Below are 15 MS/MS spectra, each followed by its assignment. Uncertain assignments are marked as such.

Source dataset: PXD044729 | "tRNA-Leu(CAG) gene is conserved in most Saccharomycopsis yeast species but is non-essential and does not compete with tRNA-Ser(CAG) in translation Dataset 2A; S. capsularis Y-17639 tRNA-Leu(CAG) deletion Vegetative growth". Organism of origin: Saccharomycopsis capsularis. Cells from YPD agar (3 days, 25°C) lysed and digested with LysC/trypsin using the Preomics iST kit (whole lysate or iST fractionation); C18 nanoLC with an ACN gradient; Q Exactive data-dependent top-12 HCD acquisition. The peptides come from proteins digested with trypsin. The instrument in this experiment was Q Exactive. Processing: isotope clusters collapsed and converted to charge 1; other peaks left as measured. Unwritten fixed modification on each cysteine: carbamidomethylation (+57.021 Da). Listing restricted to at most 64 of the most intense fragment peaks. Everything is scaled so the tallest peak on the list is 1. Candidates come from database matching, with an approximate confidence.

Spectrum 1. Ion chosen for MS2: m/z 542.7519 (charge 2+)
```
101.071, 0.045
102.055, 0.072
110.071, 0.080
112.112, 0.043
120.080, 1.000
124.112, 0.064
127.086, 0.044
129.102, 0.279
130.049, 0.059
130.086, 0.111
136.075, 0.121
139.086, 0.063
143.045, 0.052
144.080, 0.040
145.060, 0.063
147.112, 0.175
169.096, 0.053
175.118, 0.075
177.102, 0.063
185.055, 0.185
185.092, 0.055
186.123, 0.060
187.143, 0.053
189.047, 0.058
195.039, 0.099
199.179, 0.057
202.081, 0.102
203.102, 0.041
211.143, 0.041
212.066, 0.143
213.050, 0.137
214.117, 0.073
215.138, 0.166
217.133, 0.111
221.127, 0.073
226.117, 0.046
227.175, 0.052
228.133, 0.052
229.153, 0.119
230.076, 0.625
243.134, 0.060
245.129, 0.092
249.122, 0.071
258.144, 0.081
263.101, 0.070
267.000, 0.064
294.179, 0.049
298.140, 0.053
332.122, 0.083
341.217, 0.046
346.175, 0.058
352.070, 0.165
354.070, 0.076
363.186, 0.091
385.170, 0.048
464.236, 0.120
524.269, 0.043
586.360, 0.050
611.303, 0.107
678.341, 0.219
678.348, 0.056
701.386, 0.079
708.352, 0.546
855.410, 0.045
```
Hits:
1) SGFDPSAEFK 60%
Peak assignments:
| m/z | ion |
|---|---|
| 102.055 | immonium E |
| 120.080 | immonium F |
| 129.102 | y1-H2O |
| 130.086 | y1-NH3 |
| 145.060 | b2 |
| 147.112 | y1 |
| 294.179 | y2 |
| 385.170 | internal PSAE |
| 678.348 | y6 |

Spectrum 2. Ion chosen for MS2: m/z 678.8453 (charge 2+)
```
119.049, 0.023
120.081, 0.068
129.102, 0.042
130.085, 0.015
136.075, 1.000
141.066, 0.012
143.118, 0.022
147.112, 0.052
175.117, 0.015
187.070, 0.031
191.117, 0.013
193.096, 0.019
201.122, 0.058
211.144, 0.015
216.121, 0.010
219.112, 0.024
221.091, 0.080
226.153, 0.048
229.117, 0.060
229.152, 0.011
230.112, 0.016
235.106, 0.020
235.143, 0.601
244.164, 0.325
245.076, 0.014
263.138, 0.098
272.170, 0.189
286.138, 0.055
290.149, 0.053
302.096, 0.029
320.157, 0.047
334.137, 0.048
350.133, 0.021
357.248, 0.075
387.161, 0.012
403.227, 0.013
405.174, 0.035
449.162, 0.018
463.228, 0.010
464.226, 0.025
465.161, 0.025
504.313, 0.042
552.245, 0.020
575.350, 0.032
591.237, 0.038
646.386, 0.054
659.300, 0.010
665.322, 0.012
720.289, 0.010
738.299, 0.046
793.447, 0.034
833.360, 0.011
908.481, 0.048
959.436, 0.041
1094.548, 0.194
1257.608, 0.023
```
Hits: no confident match

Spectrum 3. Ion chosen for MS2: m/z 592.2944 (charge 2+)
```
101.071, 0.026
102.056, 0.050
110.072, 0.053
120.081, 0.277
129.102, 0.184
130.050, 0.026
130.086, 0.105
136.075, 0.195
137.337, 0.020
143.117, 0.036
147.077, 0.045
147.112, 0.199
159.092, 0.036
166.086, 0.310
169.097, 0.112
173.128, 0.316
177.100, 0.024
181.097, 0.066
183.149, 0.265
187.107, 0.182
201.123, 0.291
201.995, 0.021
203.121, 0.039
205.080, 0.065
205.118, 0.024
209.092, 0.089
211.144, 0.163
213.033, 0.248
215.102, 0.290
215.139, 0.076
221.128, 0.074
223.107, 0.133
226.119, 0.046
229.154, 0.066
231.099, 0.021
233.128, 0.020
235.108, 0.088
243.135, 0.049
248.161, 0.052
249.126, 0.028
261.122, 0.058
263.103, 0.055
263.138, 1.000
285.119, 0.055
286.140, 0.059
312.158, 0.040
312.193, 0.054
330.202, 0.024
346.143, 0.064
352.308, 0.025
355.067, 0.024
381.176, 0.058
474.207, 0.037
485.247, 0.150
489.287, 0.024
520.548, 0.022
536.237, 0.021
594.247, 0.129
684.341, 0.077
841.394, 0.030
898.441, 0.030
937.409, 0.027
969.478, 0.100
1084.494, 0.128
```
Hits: no confident match

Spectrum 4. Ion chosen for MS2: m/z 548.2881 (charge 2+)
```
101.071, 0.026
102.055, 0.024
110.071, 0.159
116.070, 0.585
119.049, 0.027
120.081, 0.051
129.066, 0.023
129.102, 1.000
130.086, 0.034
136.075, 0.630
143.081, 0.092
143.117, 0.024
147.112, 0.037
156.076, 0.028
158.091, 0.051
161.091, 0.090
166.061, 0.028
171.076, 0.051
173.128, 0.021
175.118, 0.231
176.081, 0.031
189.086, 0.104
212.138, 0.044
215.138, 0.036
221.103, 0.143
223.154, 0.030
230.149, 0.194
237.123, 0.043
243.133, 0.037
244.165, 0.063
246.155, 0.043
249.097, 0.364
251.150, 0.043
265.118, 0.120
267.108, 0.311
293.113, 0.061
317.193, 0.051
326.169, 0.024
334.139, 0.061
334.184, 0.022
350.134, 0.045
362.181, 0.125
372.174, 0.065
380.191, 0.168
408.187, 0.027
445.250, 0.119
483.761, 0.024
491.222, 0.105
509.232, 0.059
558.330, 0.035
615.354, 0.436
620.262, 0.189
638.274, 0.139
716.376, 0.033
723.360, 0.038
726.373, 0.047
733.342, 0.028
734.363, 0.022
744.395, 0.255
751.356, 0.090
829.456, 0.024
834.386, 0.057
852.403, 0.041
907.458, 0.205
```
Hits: no peptide assigned

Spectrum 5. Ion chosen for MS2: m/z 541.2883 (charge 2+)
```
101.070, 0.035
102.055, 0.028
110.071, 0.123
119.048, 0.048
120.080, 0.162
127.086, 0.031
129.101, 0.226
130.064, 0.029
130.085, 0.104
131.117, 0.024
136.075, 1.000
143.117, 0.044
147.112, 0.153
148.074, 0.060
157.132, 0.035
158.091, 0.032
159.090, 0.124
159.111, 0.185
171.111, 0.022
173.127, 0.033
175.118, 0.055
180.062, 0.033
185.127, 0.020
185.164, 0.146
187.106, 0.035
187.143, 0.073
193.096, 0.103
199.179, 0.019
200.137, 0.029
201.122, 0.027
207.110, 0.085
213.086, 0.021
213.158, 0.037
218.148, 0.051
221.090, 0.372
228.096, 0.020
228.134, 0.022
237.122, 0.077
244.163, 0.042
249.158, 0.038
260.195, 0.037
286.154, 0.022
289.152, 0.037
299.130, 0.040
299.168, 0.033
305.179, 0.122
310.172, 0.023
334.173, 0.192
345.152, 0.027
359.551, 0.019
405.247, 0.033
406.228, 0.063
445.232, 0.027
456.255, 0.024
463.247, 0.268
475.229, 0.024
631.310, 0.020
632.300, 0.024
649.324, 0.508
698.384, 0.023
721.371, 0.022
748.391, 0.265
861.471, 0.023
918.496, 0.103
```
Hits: unidentified

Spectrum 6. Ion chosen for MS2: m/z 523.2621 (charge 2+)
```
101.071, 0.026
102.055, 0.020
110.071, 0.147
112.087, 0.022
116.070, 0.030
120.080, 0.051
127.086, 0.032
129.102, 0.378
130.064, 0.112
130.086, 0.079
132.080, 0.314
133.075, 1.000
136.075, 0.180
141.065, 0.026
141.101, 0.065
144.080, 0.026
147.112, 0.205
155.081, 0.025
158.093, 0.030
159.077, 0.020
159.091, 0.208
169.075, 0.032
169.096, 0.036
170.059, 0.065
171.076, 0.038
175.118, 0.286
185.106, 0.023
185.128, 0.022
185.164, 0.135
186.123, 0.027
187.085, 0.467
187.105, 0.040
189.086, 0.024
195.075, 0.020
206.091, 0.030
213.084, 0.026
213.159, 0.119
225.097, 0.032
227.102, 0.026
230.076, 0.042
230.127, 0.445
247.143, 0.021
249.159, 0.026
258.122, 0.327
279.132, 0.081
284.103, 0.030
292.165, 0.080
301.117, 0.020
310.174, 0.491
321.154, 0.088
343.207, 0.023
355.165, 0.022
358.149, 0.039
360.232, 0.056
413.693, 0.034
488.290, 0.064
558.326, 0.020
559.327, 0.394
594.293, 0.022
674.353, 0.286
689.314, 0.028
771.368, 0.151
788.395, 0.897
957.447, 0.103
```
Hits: none found

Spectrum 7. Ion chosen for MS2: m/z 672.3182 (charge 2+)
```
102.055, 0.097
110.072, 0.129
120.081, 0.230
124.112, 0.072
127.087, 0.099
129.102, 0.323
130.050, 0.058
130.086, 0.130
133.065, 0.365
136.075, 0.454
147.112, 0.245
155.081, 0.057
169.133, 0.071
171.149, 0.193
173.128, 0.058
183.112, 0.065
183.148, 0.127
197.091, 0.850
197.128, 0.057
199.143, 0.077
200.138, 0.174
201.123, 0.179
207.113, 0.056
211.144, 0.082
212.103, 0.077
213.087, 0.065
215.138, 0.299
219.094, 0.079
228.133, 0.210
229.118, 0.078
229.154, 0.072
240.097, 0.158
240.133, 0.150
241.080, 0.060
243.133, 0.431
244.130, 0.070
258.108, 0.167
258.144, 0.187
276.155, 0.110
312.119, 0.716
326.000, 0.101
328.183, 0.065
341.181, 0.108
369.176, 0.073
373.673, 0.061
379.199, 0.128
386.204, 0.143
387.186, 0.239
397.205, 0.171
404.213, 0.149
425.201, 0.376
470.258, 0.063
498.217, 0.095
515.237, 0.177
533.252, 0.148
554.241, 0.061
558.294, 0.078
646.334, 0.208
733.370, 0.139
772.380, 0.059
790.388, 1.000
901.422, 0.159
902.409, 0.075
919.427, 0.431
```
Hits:
1) [Gln->pyro-Glu]-QAELEEEEKQK 40%
Peak assignments:
| m/z | ion |
|---|---|
| 102.055 | immonium E |
| 129.102 | y1-H2O |
| 130.086 | y1-NH3 |
| 147.112 | y1 |
| 155.081 | a2 |
| 258.144 | y2-NH3 |
| 312.119 | b3 |
| 386.204 | internal EKQ |
| 387.186 | y6-NH3++ |
| 397.205 | a4 |
| 425.201 | b4 |
| 554.241 | b5 |
| 772.380 | y6-H2O |
| 790.388 | y6 |
| 901.422 | y7-H2O |
| 902.409 | y7-NH3 |
| 919.427 | y7 |

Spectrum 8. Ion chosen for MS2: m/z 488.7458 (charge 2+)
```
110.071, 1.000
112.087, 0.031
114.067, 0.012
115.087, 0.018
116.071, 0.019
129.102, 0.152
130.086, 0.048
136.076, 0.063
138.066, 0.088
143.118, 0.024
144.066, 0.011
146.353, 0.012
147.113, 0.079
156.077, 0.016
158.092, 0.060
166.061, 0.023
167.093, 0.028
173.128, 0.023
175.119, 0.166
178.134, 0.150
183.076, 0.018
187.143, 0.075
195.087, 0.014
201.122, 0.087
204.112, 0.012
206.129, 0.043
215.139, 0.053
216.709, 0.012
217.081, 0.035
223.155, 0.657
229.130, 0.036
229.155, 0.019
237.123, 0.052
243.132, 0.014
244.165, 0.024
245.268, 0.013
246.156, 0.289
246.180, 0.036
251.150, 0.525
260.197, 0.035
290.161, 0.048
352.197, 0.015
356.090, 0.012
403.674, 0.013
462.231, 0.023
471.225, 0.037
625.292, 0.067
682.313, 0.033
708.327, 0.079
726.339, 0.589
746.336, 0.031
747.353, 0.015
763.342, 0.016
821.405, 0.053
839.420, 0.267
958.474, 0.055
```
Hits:
1) HLTYAESR 85%
Error: -0.4 ppm
Explained intensity: 68%
Cleavages seen: 5 of 7
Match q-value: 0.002
Peak assignments:
| m/z | ion |
|---|---|
| 110.071 | immonium H |
| 112.087 | immonium R-NH3 |
| 136.076 | immonium Y |
| 158.092 | y1-NH3 |
| 175.119 | y1 |
| 187.143 | internal LT-CO |
| 215.139 | internal LT |
| 217.081 | internal ES |
| 223.155 | a2 |
| 251.150 | b2 |
| 352.197 | b3 |
| 462.231 | y4 |
| 625.292 | y5 |
| 708.327 | y6-H2O |
| 726.339 | y6 |
| 839.420 | y7 |

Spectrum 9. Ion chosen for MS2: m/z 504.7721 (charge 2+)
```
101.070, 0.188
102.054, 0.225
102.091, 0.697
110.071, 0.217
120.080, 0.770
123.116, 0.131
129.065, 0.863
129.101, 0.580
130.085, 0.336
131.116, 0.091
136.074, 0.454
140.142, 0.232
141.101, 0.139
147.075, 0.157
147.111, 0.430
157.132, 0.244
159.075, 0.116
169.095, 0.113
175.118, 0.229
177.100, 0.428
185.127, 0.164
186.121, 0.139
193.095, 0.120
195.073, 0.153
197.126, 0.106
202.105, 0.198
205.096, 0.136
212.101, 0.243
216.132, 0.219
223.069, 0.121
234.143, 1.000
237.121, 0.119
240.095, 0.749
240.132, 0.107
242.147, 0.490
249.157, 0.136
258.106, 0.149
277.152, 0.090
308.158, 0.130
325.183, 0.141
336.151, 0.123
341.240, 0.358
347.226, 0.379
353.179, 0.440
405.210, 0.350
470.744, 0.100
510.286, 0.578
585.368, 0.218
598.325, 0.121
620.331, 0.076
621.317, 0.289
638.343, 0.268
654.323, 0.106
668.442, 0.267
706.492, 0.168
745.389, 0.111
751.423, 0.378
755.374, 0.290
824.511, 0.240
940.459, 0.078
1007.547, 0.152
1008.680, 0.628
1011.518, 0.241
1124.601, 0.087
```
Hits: no confident match

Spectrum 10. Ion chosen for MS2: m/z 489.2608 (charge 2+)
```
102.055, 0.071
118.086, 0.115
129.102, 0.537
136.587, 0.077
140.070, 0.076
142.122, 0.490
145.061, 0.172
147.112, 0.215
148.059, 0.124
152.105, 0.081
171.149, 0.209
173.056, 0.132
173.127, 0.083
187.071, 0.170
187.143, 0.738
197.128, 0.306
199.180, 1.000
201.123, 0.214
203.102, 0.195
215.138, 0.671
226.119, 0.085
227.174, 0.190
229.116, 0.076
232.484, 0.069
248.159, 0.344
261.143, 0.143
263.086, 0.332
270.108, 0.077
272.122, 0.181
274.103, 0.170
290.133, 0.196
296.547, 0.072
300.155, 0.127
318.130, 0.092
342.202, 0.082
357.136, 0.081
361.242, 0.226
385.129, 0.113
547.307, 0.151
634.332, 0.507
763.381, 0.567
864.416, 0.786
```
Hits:
1) LTESGEITK 98%
Error: -0.7 ppm
Explained intensity: 57%
Cleavages seen: 7 of 8
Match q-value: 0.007
Peak assignments:
| m/z | ion |
|---|---|
| 102.055 | immonium E |
| 129.102 | y1-H2O |
| 145.061 | internal SG |
| 147.112 | y1 |
| 187.071 | internal GE |
| 187.143 | a2 |
| 197.128 | b2-H2O |
| 215.138 | b2 |
| 248.159 | y2 |
| 274.103 | internal ESG |
| 300.155 | internal GEI |
| 318.130 | internal TES |
| 361.242 | y3 |
| 547.307 | y5 |
| 634.332 | y6 |
| 763.381 | y7 |
| 864.416 | y8 |

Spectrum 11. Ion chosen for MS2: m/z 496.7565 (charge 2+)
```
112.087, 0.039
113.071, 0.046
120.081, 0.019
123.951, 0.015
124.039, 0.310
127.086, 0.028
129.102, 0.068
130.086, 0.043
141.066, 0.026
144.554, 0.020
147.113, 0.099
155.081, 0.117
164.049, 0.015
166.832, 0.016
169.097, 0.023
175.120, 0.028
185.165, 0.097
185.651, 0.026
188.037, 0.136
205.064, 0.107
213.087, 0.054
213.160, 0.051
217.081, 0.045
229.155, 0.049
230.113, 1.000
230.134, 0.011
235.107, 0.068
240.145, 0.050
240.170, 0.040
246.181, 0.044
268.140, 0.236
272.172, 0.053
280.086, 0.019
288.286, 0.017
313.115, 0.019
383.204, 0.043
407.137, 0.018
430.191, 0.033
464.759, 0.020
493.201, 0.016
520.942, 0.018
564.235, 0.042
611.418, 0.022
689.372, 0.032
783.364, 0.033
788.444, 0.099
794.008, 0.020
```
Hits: no reliable match

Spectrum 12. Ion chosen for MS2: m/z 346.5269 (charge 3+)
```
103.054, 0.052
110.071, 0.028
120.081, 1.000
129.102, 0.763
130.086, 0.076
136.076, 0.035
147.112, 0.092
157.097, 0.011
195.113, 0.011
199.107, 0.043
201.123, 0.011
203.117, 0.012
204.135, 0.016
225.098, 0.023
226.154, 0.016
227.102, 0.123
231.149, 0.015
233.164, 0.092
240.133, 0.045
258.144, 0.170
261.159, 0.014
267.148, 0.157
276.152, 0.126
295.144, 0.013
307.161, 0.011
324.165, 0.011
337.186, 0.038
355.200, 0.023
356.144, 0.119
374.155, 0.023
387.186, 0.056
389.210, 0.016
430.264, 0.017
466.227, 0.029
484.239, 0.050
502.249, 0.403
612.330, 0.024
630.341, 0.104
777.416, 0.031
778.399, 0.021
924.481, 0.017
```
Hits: unknown

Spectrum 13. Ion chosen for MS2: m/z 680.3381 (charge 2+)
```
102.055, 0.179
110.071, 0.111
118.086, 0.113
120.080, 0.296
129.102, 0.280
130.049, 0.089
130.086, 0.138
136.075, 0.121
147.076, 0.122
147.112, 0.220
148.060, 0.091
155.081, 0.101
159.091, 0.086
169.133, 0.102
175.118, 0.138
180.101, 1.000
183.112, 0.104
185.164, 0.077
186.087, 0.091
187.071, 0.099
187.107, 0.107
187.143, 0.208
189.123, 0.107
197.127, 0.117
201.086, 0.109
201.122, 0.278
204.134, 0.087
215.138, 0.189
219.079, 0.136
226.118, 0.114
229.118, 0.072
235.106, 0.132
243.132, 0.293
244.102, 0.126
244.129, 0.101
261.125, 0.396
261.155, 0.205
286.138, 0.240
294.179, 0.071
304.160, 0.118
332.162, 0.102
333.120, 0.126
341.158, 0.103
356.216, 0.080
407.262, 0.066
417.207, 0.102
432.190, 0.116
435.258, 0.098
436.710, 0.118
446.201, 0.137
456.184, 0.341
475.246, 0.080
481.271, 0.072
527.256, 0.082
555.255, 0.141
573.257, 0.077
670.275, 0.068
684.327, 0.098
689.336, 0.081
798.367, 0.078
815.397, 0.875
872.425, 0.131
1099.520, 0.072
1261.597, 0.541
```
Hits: none found

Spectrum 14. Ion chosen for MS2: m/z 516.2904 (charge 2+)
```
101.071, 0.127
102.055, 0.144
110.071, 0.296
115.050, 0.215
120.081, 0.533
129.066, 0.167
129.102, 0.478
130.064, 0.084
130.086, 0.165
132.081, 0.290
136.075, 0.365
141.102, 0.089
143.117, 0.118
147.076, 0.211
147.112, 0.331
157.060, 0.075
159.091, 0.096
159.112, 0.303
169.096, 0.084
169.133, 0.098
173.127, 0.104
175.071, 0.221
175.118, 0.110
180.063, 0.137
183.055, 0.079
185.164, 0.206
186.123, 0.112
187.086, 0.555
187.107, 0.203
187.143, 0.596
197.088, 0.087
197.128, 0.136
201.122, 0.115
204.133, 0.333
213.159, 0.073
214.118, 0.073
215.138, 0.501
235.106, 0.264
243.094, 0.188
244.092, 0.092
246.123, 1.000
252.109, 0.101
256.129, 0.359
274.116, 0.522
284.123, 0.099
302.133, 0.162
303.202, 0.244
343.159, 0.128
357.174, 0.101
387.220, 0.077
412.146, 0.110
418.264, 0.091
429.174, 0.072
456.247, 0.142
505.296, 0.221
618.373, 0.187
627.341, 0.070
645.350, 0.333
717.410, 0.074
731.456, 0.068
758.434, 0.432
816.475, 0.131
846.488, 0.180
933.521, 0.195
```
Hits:
1) SSVLENVVGK 95%
Error: +0.4 ppm
Explained intensity: 31%
Cleavages seen: 6 of 9
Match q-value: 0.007
Peak assignments:
| m/z | ion |
|---|---|
| 102.055 | immonium E |
| 129.102 | y1-H2O |
| 130.086 | y1-NH3 |
| 147.076 | a2 |
| 147.112 | y1 |
| 157.060 | b2-H2O |
| 175.071 | b2 |
| 186.123 | y2-H2O |
| 187.107 | y2-NH3 |
| 204.133 | y2 |
| 256.129 | b3-H2O |
| 303.202 | y3 |
| 343.159 | internal ENV |
| 357.174 | internal LEN |
| 387.220 | b4 |
| 456.247 | internal VLEN |
| 627.341 | y6-H2O |
| 645.350 | y6 |
| 758.434 | y7 |

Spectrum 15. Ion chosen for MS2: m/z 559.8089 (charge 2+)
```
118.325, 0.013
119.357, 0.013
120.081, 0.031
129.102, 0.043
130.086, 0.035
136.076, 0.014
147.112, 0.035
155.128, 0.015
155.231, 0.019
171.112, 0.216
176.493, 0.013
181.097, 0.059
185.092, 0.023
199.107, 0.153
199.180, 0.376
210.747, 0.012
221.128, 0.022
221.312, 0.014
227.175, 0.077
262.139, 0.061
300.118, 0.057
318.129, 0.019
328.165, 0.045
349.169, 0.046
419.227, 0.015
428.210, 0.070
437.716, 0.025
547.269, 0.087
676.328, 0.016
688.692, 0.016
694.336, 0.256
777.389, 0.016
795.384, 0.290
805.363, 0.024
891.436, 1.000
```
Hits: unidentified